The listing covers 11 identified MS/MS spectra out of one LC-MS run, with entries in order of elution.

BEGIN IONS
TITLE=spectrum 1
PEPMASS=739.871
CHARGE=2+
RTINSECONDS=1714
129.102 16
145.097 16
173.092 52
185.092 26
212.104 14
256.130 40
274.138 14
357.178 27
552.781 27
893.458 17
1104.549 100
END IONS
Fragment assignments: 893.458 = y9 | 1104.549 = y11 | 552.781 = y11++ | 173.092 = b2 | 274.138 = b3 | 129.102 = y1-H2O | 256.130 = b3-H2O | 357.178 = b4-H2O | 145.097 = a2 | 212.104 = int. PN
Best hit: TATTPNSTEVAATSK, 90%
Molecular formula: C60H103N17O26
Protein: Uncharacterized protein (LOC101252677, A0A3Q7GFB0)
Observed mass: 1477.727 Da

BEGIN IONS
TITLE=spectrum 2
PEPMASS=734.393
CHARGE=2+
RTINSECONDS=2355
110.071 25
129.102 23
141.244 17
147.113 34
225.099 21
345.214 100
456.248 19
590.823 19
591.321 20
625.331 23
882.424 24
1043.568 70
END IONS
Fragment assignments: 147.113 = y1 | 345.214 = y3 | 1043.568 = y9 | 590.823 = y10++ | 625.331 = b6 | 882.424 = b8 | 129.102 = y1-H2O | 456.248 = y4-NH3 | 225.099 = int. SH | 110.071 = imm. H | 591.321 = y10++ 13C
Best hit: VTSHSLQELQPTK, 99%
Molecular formula: C63H106N18O22
Protein: ERBB-3 BINDING PROTEIN 1 (A0A3Q7H112)
Observed mass: 1466.771 Da

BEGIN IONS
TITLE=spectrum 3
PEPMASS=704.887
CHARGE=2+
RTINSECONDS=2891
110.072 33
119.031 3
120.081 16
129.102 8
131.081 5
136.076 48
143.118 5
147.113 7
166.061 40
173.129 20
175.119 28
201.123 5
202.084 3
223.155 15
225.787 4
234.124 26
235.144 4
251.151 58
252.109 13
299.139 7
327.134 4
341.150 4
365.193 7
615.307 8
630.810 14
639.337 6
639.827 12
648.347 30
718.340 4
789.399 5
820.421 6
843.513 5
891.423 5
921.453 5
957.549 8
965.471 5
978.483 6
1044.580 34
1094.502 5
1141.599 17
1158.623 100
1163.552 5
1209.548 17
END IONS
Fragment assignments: 175.119 = y1 | 843.513 = y7 | 957.549 = y8 | 1044.580 = y9 | 1158.623 = y10 | 648.347 = y11++ | 251.151 = b2 | 365.193 = b3 | 1141.599 = y10-NH3 | 639.337 = y11-H2O++ | 639.827 = y11-NH3++ | 223.155 = a2 | 202.084 = int. NS | 252.109 = int. HN | 110.072 = imm. H
Best hit: IHNSNTLQNVLR, 99%
Molecular formula: C59H101N21O19
Observed mass: 1407.759 Da

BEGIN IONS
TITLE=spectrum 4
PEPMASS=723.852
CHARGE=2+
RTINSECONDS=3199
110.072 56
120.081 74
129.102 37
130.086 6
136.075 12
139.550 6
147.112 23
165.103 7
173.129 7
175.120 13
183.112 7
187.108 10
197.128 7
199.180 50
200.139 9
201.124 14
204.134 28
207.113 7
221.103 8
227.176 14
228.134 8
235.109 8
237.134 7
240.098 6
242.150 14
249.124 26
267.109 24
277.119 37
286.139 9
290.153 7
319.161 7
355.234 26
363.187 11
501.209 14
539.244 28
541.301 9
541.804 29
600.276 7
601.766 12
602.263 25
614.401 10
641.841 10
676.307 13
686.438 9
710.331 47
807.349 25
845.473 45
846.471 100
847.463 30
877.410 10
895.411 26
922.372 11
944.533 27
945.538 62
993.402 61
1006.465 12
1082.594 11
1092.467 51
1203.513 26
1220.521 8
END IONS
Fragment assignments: 147.112 = y1 | 204.134 = y2 | 319.161 = y3 | 539.244 = y5 | 676.307 = y6 | 807.349 = y7 | 922.372 = y8 | 993.402 = y9 | 1092.467 = y10 | 1220.521 = y11 | 227.176 = b2 | 355.234 = b3 | 129.102 = y1-H2O | 130.086 = y1-NH3 | 187.108 = y2-NH3 | 1203.513 = y11-NH3 | 601.766 = y11-H2O++ | 602.263 = y11-NH3++ | 199.180 = a2 | 286.139 = int. VAD | 110.072 = imm. H | 136.075 = imm. Y
Best hit: ILQVADMHYGDGK, 90%
Molecular formula: C63H99N17O20S
Protein: Calcineurin-like phosphoesterase domain-containing protein (LOC101259706, A0A3Q7IZK1)
Observed mass: 1445.689 Da
Another precursor seems to contribute: YAEHVC[Carbamidomethyl]AGVILGR (2+), giving 175.120 = y1 | 235.109 = b2 | 501.209 = b4 | 600.276 = b5 | 614.401 = y6 | 944.533 = y9

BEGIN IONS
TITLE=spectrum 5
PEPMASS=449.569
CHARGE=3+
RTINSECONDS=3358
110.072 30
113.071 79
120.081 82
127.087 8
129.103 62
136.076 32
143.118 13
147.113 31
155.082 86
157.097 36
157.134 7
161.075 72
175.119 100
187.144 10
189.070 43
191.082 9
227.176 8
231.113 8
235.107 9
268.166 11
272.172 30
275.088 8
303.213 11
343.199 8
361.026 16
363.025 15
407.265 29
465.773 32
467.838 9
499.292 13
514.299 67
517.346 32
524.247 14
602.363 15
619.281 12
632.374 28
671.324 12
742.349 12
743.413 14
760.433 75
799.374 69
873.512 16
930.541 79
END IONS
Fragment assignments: 175.119 = y1 | 303.213 = y2 | 517.346 = y4 | 632.374 = y5 | 760.433 = y6 | 873.512 = y7 | 930.541 = y8 | 465.773 = y8++ | 514.299 = y9++ | 343.199 = y9+++ | 189.070 = b2 | 743.413 = y6-NH3 | 161.075 = a2 | 127.087 = int. PG-CO | 155.082 = int. PG | 268.166 = int. PGI
Best hit: GMMPGIQDTLKR, 99%
Molecular formula: C56H99N17O17S2
Protein: Ferredoxin--NADP reductase, chloroplastic (LOC101268044, A0A3Q7EWQ3)
Observed mass: 1345.685 Da

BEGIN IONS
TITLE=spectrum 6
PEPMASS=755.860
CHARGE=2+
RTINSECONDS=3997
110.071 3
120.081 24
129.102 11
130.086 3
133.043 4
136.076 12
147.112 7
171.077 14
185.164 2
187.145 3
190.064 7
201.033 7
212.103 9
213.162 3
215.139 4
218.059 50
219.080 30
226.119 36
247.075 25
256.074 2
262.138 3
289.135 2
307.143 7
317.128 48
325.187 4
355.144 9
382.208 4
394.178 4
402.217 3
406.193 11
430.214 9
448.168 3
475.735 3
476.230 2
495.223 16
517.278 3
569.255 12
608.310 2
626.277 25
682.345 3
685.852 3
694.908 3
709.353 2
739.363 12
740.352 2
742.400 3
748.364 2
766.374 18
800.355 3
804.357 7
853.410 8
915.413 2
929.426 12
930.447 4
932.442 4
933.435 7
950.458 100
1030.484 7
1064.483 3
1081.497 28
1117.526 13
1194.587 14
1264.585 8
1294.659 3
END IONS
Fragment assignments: 147.112 = y1 | 262.138 = y2 | 406.193 = y4 | 569.255 = y5 | 626.277 = y6 | 739.363 = y7 | 853.410 = y8 | 950.458 = y9 | 475.735 = y9++ | 1081.497 = y10 | 1194.587 = y11 | 218.059 = b2 | 317.128 = b3 | 430.214 = b4 | 129.102 = y1-H2O | 130.086 = y1-NH3 | 932.442 = y9-H2O | 933.435 = y9-NH3 | 1064.483 = y10-NH3 | 190.064 = a2 | 289.135 = a3 | 402.217 = a4 | 185.164 = int. VL-CO | 212.103 = int. PN | 213.162 = int. VL | 325.187 = int. PNI | 382.208 = int. PNIG | 133.043 = imm. C(cam) | 136.076 = imm. Y
Best hit: GC[Carbamidomethyl]VLMPNIGYGSDK, 90%
Molecular formula: C64H103N17O21S2
Observed mass: 1509.705 Da
Another precursor seems to contribute: DMFSTYGTITSC[Carbamidomethyl]K (2+), giving 247.075 = b2 | 307.143 = y2 | 394.178 = y3 | 495.223 = y4 | 608.310 = y5 | 709.353 = y6 | 766.374 = y7 | 1030.484 = y9 | 1117.526 = y10 | 1264.585 = y11

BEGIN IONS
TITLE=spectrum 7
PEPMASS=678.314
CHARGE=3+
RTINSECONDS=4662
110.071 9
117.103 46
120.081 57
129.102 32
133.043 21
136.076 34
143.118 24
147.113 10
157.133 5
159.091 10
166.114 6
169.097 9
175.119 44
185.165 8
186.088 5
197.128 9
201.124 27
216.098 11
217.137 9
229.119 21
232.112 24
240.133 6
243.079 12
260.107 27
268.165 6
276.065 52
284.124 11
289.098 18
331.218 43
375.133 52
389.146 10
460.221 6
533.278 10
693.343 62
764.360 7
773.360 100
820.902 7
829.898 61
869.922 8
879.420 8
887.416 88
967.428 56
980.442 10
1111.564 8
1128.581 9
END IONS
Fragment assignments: 175.119 = y1 | 331.218 = y2 | 166.114 = y2++ | 533.278 = y4 | 693.343 = y12++ | 773.360 = y13++ | 829.898 = y14++ | 887.416 = y15++ | 967.428 = y16++ | 260.107 = b2 | 375.133 = b3 | 980.442 = y8-NH3 | 764.360 = y13-H2O++ | 820.902 = y14-H2O++ | 232.112 = a2 | 201.124 = int. LS | 229.119 = int. DI | 276.065 = int. C[Carbamidomethyl]D | 289.098 = int. C[Carbamidomethyl]GA | 389.146 = int. C[Carbamidomethyl]DI | 120.081 = imm. F | 133.043 = imm. C(cam) | 136.076 = imm. Y
Best hit: VC[Carbamidomethyl]DIC[Carbamidomethyl]GAFLSVYDSDRR, 99%
Molecular formula: C85H133N25O29S2
Protein: RNA-binding protein Luc7-like 2 (LOC101247022, A0A3Q7GLL9)
Observed mass: 2031.920 Da

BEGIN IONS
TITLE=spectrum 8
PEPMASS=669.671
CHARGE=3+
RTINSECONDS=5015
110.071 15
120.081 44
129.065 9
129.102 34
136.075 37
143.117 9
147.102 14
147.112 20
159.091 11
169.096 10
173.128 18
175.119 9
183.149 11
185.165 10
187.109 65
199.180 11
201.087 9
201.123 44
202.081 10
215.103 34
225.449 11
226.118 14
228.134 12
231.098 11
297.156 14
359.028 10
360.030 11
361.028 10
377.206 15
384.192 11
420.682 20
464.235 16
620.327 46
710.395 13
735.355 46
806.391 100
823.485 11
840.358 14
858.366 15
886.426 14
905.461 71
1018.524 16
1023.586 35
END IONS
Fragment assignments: 147.112 = y1 | 377.206 = y3 | 464.235 = y4 | 620.327 = y6 | 735.355 = y7 | 806.391 = y8 | 905.461 = y9 | 129.102 = y1-H2O | 858.366 = b8-H2O
Best hit: QMAEEVTSLLVADGVSTEK, 90%
Molecular formula: C84H143N21O33S
Protein: FAD-binding FR-type domain-containing protein (LOC101262213, A0A3Q7GAU9)
Observed mass: 2005.991 Da

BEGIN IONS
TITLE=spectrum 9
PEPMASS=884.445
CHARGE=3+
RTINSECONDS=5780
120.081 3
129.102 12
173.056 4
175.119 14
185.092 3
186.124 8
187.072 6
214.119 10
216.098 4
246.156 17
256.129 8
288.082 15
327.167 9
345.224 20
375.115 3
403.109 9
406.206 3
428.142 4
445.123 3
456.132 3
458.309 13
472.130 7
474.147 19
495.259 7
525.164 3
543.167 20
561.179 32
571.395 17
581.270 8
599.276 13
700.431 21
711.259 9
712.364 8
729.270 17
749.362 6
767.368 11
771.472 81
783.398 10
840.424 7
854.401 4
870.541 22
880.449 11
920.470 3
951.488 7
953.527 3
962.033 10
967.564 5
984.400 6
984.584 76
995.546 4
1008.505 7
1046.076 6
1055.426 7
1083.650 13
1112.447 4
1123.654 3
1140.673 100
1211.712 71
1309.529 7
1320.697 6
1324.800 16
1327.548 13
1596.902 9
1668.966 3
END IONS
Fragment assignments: 175.119 = y1 | 246.156 = y2 | 345.224 = y3 | 458.309 = y4 | 571.395 = y5 | 700.431 = y6 | 771.472 = y7 | 870.541 = y8 | 984.584 = y9 | 1083.650 = y10 | 1140.673 = y11 | 1211.712 = y12 | 1324.800 = y13 | 1596.902 = y16 | 962.033 = y20++ | 1046.076 = y22++ | 173.056 = b2 | 288.082 = b3 | 403.109 = b4 | 474.147 = b5 | 561.179 = b6 | 729.270 = b8 | 984.400 = b11 | 1055.426 = b12 | 1112.447 = b13 | 1327.548 = b15 | 967.564 = y9-NH3 | 1123.654 = y11-NH3 | 953.527 = y20-NH3++ | 456.132 = b5-H2O | 543.167 = b6-H2O | 711.259 = b8-H2O | 1309.529 = b15-H2O | 375.115 = a4 | 185.092 = int. SP | 186.124 = int. VN-CO | 187.072 = int. DA | 214.119 = int. VN | 216.098 = int. SQ | 256.129 = int. ASP | 327.167 = int. ASPA | 495.259 = int. PAPSAA
Best hit: DGDDASPAPSAAGSQLAGVNVAELLVAR, 99%
Molecular formula: C111H183N33O42
Protein: Uncharacterized protein (A0A3Q7FTM5)
Observed mass: 2650.313 Da

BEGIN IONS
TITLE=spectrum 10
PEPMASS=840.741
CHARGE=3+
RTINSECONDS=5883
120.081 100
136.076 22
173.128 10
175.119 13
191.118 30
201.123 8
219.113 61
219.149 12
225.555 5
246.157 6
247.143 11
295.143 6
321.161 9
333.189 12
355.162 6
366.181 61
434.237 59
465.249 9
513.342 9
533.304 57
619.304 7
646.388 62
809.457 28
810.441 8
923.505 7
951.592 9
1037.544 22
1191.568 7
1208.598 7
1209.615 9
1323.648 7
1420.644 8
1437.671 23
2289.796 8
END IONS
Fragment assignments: 175.119 = y1 | 246.157 = y2 | 333.189 = y3 | 434.237 = y4 | 533.304 = y5 | 646.388 = y6 | 809.457 = y7 | 923.505 = y8 | 1037.544 = y9 | 1208.598 = y11 | 1437.671 = y13 | 219.113 = b2 | 366.181 = b3 | 465.249 = b4 | 1191.568 = y11-NH3 | 1420.644 = y13-NH3 | 191.118 = a2 | 173.128 = int. SL-CO | 201.123 = int. SL | 219.149 = int. FV-CO | 247.143 = int. FV | 295.143 = int. FF | 120.081 = imm. F | 136.076 = imm. Y
Best hit: AFFVFGDSLVDNGNNNYLVTSAR, 99%
Molecular formula: C113H166N30O36
Protein: Uncharacterized protein (LOC101244365, A0A3Q7G198)
Observed mass: 2519.201 Da

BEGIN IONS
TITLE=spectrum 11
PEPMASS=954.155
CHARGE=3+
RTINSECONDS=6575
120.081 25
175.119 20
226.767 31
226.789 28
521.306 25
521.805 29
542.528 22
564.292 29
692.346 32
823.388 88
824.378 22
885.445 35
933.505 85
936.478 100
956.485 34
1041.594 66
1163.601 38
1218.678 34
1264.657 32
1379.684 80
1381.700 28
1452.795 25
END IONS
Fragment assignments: 175.119 = y1 | 564.292 = y5 | 692.346 = y6 | 823.388 = y7 | 936.478 = y8 | 1163.601 = y11 | 1264.657 = y12 | 1379.684 = y13 | 885.445 = b8 | 956.485 = b9 | 120.081 = imm. F
Best hit: WDDKGLAVAIAQNVDTGAVLMQGFANR, 90%
Molecular formula: C125H198N36O39S
Protein: Phosphoribosyl-AMP cyclohydrolase domain-containing protein (LOC101244621, A0A3Q7I9R7)
Observed mass: 2859.443 Da

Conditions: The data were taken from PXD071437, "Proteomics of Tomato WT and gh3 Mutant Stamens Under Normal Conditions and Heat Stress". The sample material stems from Solanum lycopersicum. Sample conditions: strain: Micro-Tom; material: stamens from 10 mm floral buds. The digestion used trypsin. MS used: Q Exactive.